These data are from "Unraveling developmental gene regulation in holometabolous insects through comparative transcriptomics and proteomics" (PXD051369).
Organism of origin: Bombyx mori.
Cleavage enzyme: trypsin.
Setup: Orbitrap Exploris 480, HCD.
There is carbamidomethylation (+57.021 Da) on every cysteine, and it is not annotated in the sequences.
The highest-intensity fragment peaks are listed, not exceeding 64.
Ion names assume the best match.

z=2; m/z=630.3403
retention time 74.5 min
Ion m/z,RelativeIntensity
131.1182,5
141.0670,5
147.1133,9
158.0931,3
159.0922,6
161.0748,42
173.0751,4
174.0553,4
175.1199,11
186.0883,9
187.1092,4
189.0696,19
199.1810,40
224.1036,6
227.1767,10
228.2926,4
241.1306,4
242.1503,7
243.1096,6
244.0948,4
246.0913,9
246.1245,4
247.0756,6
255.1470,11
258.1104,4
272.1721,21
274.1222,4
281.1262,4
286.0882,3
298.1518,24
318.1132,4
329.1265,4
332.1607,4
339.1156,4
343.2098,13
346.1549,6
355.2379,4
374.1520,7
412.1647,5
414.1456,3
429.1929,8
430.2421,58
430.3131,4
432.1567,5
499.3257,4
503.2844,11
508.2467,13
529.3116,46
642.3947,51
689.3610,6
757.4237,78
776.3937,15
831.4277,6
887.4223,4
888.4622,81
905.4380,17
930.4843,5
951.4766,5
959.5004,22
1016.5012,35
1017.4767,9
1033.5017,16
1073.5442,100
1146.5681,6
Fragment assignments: {"a2": 199.18, "y7": 905.44, "y8": 1033.50, "y6": 776.39, "y8-H2O^2+": 508.25, "y4": 503.28, "b2": 227.18, "y1": 147.11, "y5": 689.36, "immonium W": 159.09, "y9": 1146.57, "b3": 355.24, "y7-H2O": 887.42}
Possible identities:
  ILQESWDQLK 0.90
Mods: none
Molecular formula: C57H90N14O18
Theoretical neutral mass: 1258.6558 Da
Mass error: +8.2 ppm
Matched intensity: 17%
Cleavages seen: 7 of 9
Order not shown by the fragments: D7-L9
Probably co-isolated: GMGGAMDLVSAPR (2+), giving y1 175.12, b2 189.07, b3 246.09, y2 272.17, y3 343.21, b5 374.15, y4 430.24, y5 529.31, y6 642.39, y7 757.42, y8 888.46, y9 959.50, y11 1073.54